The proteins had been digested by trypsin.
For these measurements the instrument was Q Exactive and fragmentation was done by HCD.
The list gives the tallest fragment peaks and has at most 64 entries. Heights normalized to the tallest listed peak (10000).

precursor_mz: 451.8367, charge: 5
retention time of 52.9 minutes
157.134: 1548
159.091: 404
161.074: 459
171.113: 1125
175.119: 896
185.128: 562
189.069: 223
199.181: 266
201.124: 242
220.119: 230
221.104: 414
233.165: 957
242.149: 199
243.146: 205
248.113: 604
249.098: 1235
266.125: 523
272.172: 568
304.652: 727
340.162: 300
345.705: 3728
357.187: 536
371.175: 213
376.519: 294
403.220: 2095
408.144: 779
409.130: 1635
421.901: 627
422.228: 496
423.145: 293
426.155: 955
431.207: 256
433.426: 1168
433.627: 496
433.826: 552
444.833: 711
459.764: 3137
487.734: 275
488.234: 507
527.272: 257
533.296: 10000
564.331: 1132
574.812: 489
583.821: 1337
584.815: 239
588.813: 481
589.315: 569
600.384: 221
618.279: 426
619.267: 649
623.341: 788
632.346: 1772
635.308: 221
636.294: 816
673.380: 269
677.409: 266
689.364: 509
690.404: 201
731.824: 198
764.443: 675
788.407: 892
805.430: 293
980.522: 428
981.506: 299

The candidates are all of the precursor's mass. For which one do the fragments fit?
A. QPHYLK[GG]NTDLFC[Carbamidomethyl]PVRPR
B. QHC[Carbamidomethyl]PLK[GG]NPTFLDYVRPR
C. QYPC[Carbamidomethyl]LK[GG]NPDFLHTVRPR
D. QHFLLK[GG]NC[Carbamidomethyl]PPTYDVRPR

Which one? B, QHC[Carbamidomethyl]PLK[GG]NPTFLDYVRPR. Matched b and y ions per candidate: 2 for A, 15 for B, 2 for C and 5 for D.

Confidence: 99%
Assigned peaks: 175.119 -> y1, 248.113 -> b2-H2O, 249.098 -> b2-NH3, 266.125 -> b2, 272.172 -> y2, 345.705 -> y5^2, 357.187 -> int. K[GG]N, 371.175 -> int. C[Carbamidomethyl]PL, 403.220 -> y6^2, 408.144 -> b3-H2O, 409.130 -> b3-NH3, 421.901 -> y10^3, 426.155 -> b3, 431.207 -> b6-NH3^2, 459.764 -> y7^2, 487.734 -> b7-H2O^2, 533.296 -> y8^2, 574.812 -> y9-H2O^2, 583.821 -> y9^2, 618.279 -> b5-H2O, 619.267 -> b5-NH3, 623.341 -> y10-H2O^2, 632.346 -> y10^2, 636.294 -> b5, 673.380 -> y5-NH3, 689.364 -> y11^2, 690.404 -> y5, 788.407 -> y6-NH3, 805.430 -> y6